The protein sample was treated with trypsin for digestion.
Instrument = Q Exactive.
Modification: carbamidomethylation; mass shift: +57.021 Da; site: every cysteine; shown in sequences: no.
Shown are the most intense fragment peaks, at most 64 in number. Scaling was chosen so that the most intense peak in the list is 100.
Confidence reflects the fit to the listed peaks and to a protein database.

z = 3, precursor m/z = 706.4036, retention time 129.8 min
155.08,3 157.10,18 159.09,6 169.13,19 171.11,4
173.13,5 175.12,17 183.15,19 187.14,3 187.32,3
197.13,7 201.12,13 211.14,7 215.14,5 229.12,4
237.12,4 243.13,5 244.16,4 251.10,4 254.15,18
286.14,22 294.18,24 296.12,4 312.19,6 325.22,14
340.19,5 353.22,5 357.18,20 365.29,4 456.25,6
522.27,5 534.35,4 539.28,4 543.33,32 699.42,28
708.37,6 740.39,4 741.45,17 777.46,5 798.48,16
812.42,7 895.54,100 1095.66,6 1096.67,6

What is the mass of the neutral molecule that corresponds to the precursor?
2116.189 Da, calculated as (m/z − 1.00728) × 3.

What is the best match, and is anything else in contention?
1. GVEAVDLGAPITVPVGVPTLGR: 99%

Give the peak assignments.
y1 +R 175.12, y5 543.33, y7 +GV 699.42, y8 +V 798.48, y9 +P 895.54, y11 +TV 1095.66, b2 +GV 157.10, b3 +E 286.14, b4 +A 357.18, b5 +V 456.25, b9 812.42, int(VP-CO) 169.13, int(AV) 171.11, int(TV-CO) 173.13, int(PI-CO) 183.15, int(IT-CO) 187.14, int(VP) 197.13, int(TV) 201.12, int(PI) 211.14, int(IT) 215.14, int(VE) 229.12, int(PVG) 254.15, int(PIT-H2O) 294.18, int(PIT) 312.19, int(VPVG) 353.22

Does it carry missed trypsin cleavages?
No missed sites.

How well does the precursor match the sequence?
The calculated m/z comes out at 706.4037, for an error of -0.1 ppm.

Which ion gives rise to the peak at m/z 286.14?
The peak at m/z 286.14 comes from b3, that is, the first 3 residues (GVE), charge 1+.

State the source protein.
ATP synthase subunit beta, chloroplastic (atpB, A0T0R6, Thalassiosira pseudonana), residues 71 to 92.